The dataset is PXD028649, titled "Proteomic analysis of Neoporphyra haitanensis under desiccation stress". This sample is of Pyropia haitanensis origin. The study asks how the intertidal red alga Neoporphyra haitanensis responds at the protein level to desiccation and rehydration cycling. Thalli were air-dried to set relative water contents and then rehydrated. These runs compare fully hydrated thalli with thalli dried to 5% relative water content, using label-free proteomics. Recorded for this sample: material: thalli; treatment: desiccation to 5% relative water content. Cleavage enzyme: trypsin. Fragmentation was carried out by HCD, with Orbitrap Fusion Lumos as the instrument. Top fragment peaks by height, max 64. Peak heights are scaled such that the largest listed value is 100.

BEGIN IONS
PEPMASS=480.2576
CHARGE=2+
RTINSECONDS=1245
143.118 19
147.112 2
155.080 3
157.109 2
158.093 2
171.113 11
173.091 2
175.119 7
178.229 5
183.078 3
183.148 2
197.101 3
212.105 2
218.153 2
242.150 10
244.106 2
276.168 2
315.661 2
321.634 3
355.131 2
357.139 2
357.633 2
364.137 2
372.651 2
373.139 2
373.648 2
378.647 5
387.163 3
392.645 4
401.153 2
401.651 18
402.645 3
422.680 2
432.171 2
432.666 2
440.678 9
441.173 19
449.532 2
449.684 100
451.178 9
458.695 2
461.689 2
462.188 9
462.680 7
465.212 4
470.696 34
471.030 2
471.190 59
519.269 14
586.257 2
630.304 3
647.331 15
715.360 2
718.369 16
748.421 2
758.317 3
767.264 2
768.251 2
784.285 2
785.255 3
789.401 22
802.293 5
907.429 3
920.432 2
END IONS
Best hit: GLAAQGWTR
Estimated confidence: 0.99
Share of listed intensity explained: 25%; Backbone bonds with an ion: 6 of 8; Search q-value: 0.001; Source protein: Uncharacterized protein (I4F81_012181, A0ACC3CIL1); Location: 140-148; Observed mass: 958.501 Da
Interpreted peaks: 175.119 y1 +R; 276.168 y2 +T; 519.269 y4 +GW; 647.331 y5 +Q; 718.369 y6 +A; 789.401 y7 +A; 171.113 b2 +GL; 242.150 b3 +A; 157.109 y1-H2O; 158.093 y1-NH3; 630.304 y5-NH3; 143.118 a2